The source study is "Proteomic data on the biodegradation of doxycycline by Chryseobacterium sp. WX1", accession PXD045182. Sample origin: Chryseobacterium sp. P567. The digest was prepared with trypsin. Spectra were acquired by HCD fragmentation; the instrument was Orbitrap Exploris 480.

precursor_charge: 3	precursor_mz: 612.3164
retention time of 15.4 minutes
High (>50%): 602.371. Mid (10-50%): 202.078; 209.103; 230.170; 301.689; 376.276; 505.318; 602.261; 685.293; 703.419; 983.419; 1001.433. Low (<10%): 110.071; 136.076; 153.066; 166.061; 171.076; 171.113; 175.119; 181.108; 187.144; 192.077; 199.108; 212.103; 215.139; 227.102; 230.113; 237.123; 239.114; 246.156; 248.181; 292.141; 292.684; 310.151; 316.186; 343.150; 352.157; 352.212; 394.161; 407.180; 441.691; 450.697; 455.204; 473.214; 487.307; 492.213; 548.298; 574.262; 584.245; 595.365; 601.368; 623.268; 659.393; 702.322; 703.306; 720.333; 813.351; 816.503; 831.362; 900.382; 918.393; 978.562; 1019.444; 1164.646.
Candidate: AHTYETQSTITPEK(+229.16)
Assignment confidence: 0.99
Alternatives: none
Molecular formula: C77[13C]4H128N19[15N]O28
Precursor error: -2.1 ppm
Explained intensity: 82%
Bonds covered: 12 of 13
Peak labels: immonium H = 110.071, immonium Y = 136.076, int(TP-CO) = 171.113, a2 = 181.108, int(TI-CO) = 187.144, int(TP) = 199.108, b2 = 209.103, int(TQ-H2O) = 212.103, int(TI) = 215.139, int(PE) = 227.102, int(TQ) = 230.113, whole tag = 230.170, int(HT) = 239.114, b3-H2O = 292.141, y3-H2O(2+) = 292.684, y3(2+) = 301.689, b3 = 310.151, int(TIT) = 316.186, b6-H2O(2+) = 343.150, b6(2+) = 352.157, y4(2+) = 352.212, y1 = 376.276, int(TYE) = 394.161, b7-H2O(2+) = 407.180, b8-H2O(2+) = 450.697, b4-H2O = 455.204, b4 = 473.214, y2-H2O = 487.307, y2 = 505.318, a5 = 574.262, b5-H2O = 584.245, b5 = 602.261, y3 = 602.371, b6-H2O = 685.293, b6 = 703.306, y4 = 703.419, b7-H2O = 813.351, y5 = 816.503, b7 = 831.362, b8-H2O = 900.382, b8 = 918.393, b9-H2O = 1001.433, b9 = 1019.444